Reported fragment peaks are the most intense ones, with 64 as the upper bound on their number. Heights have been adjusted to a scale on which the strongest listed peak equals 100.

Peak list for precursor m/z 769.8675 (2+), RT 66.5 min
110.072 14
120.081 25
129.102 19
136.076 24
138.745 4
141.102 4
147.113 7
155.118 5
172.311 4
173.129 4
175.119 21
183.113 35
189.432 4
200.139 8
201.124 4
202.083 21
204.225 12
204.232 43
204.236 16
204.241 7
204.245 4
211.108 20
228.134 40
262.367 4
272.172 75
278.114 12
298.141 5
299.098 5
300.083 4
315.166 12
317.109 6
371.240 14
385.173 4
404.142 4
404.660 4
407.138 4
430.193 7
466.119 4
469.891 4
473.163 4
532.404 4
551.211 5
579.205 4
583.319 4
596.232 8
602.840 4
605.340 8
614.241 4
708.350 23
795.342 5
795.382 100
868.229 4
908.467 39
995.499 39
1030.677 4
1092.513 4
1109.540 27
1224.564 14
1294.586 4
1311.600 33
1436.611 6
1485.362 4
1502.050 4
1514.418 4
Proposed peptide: LNSDNSLSCSFVPR
Conf.: 99%
Could also be: none found
Mods: none
Chemical formula: C64H103N19O23S
Precursor mass error: +0.6 ppm
Cleavages seen: 11 of 13
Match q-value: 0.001
Order taken from the database: L1-N2, S10-F11
Identified fragments: imm(F) (120.081) | int. SL-CO (173.129) | y1 (175.119) | int. SL-H2O (183.113) | a2 (200.139) | int. SL (201.124) | int. NS (202.083) | b2-NH3 (211.108) | b2 (228.134) | y2 (272.172) | b3-NH3 (298.141) | int. NSD-H2O (299.098) | b3 (315.166) | int. NSD (317.109) | y3 (371.240) | int. SDNS (404.142) | b4 (430.193) | y5 (605.340) | b6-NH3 (614.241) | y6 (708.350) | y7 (795.382) | y8 (908.467) | y9 (995.499) | y10-NH3 (1092.513) | y10 (1109.540) | y11 (1224.564) | y12 (1311.600)

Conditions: Proteolysis: trypsin. Instrument for these spectra: Q Exactive.